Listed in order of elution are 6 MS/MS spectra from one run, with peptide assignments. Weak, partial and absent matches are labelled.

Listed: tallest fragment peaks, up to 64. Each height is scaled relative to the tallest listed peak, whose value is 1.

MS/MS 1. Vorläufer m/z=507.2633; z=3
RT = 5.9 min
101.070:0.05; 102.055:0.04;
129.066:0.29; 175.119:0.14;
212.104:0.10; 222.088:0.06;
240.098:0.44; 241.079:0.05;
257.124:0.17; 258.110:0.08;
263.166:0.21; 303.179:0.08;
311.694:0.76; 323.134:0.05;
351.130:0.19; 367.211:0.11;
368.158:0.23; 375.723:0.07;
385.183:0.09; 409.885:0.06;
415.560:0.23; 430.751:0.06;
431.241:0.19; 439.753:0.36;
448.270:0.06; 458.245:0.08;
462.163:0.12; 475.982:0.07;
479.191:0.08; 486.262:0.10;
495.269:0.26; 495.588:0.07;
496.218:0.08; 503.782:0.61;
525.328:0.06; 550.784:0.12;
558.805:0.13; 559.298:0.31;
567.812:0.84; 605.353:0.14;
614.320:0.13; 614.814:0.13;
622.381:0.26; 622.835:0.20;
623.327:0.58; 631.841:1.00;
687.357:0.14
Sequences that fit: no peptide assigned

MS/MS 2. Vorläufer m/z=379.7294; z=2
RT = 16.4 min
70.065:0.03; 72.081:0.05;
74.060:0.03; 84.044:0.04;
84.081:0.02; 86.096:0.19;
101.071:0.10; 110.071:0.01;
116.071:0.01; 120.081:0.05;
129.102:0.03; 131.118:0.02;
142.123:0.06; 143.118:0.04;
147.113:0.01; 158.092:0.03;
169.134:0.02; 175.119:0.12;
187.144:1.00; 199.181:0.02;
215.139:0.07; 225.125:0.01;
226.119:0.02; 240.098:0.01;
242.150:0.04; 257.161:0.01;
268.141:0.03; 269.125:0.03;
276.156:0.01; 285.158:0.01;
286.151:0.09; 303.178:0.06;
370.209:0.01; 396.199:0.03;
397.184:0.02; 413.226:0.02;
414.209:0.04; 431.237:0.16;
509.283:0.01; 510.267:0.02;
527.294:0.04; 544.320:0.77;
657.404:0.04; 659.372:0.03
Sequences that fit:
  ITLGAGAR	leaning, 65%
  something unlisted	doubtful, 35%
Marked peaks:
ion	m/z
a2+	187.144
y6+	544.320
L/I immonium	86.096
y5+	431.237
y1+	175.119
y3-NH3+	286.151
b2+	215.139
y3+	303.178
y5-NH3+	414.209
LGA internal	242.150
y6-NH3+	527.294
T immonium	74.060
y1-NH3+	158.092

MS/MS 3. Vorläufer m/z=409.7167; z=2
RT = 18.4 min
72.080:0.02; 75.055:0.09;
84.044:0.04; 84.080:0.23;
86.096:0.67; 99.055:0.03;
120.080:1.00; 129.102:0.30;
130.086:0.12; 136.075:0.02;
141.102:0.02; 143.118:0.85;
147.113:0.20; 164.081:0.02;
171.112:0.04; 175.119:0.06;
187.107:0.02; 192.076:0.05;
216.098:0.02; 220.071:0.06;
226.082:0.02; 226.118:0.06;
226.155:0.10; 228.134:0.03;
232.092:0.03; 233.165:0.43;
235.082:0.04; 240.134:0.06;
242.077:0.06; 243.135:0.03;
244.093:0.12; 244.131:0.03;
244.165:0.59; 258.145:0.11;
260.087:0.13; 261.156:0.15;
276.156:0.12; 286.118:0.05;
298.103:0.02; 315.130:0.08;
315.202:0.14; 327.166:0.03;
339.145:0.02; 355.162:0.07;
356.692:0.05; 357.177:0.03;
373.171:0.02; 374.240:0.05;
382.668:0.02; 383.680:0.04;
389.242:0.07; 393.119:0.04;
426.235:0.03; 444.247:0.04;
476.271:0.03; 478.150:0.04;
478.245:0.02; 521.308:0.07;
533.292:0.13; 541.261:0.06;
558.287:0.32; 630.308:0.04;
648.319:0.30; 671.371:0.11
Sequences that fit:
  GIDGSLEK	fairly confident, 95%
Chemical formula: C34H59N9O14
Marked peaks:
ion	m/z
a2+	143.118
L/I immonium	86.096
y6+	648.319
y1-H2O+	129.102
K-NH3 immonium	84.080
y1+	147.113
DGS internal	260.087
y5+	533.292
y1-NH3+	130.086
y2+	276.156
a3+	258.145
y3+	389.242
DGS-H2O internal	242.077
E-H2O immonium	84.044
b2+	171.112
y6-H2O+	630.308
y4+	476.271
IDGS internal	373.171
Probable second peptide in the scan: FINEAPK [z=2] - y2+ 244.165, y3+ 315.202, y4+ 444.247, y5+ 558.287, y6+ 671.371

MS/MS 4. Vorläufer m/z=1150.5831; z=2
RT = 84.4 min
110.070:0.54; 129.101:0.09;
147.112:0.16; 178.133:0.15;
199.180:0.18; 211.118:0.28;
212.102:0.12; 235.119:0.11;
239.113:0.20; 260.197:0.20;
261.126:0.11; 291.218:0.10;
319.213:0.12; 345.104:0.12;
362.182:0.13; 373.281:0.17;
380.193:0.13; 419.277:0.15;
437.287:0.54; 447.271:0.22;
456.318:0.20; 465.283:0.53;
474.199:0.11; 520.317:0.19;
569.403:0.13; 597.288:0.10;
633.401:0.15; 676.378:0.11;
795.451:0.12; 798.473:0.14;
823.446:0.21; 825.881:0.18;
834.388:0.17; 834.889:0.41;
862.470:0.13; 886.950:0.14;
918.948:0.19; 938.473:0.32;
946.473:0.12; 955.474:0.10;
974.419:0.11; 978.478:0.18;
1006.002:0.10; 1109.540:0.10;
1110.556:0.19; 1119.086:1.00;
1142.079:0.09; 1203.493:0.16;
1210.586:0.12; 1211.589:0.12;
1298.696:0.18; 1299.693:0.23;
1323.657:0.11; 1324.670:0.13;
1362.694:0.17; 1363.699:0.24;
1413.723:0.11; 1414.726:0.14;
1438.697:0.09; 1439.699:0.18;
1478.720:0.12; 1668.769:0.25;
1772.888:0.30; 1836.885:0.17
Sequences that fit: unidentified

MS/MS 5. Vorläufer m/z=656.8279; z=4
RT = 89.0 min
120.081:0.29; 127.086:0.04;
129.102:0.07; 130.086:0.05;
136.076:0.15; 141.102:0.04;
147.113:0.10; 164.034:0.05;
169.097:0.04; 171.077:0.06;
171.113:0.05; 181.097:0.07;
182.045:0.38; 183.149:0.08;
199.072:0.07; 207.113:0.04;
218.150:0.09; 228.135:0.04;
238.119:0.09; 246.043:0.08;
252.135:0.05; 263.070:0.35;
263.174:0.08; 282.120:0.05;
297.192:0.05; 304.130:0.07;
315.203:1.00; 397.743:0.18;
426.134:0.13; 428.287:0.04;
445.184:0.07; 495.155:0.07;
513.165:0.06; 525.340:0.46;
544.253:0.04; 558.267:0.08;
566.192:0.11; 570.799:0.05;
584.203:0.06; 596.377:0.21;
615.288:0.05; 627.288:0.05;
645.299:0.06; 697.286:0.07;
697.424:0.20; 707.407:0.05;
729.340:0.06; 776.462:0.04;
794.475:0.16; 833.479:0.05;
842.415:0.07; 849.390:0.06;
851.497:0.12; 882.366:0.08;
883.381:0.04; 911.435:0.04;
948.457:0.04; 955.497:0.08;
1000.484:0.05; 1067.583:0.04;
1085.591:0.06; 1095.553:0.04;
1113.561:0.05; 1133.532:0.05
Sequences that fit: not identified

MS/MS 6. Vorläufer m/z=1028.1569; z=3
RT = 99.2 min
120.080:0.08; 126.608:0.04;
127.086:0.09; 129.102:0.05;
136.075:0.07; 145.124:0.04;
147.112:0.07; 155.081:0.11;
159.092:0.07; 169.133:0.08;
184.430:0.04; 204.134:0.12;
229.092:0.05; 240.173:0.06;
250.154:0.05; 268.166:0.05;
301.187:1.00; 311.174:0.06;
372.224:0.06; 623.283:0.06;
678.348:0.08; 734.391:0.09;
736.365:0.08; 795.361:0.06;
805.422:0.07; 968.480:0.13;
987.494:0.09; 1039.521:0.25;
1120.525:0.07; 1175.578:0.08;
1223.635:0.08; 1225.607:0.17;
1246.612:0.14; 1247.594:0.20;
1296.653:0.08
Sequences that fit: no confident match

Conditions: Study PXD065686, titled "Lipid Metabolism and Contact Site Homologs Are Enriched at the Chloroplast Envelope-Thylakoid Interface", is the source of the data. This one is from Lathyrus oleraceus. Pea chloroplasts were lysed, and membranes were separated on discontinuous then continuous sucrose gradients. Fractions were TCA-precipitated, gel-loaded and digested in-gel with trypsin. Peptides were run by nano-LC-MS/MS on a CSH C18 column with an Orbitrap Eclipse and searched with Mascot. Recorded for this sample: material: chloroplast membrane fraction; extract: sucrose gradient membrane fraction, in-gel tryptic digest. enzyme=trypsin. What were the spectra measured on? Orbitrap Eclipse.